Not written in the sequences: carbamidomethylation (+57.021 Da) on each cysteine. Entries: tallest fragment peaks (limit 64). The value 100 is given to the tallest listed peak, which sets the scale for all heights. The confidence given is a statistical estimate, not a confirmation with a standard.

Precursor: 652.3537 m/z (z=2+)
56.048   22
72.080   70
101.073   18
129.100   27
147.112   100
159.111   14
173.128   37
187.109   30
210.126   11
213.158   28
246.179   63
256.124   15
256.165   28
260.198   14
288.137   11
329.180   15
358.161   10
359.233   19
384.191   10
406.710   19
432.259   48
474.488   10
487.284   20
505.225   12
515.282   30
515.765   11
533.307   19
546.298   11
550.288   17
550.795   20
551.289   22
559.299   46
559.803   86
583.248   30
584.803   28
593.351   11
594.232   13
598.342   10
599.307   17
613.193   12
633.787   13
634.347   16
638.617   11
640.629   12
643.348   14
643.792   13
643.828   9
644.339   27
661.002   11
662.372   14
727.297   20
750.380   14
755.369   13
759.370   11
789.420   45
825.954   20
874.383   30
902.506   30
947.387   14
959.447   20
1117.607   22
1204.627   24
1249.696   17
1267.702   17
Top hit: VSSQLQQTWVK
P(correct): 99%
PTMs: none
Chemical formula: C58H94N16O18
Error: -0.3 ppm
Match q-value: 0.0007
What each peak is:
147.112,y1 +K
246.179,y2 +V
432.259,y3 +W
533.307,y4 +T
789.420,y6 +QQ
902.506,y7 +L
1117.607,y9 +SQ
559.299,y9^2
1204.627,y10 +S
187.109,b2 +VS
515.282,b5 +SQL
643.348,b6 +Q
129.100,y1-H2O
644.339,y5-NH3
550.288,y9-H2O^2
550.795,y9-NH3^2
256.124,b3-H2O
384.191,b4-H2O
159.111,a2
487.284,a5
329.180,internal-SQL
72.080,imm V

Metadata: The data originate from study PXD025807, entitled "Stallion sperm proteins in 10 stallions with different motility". The sample was taken from Equus caballus. Protease: trypsin. Fragment ions were generated by CID.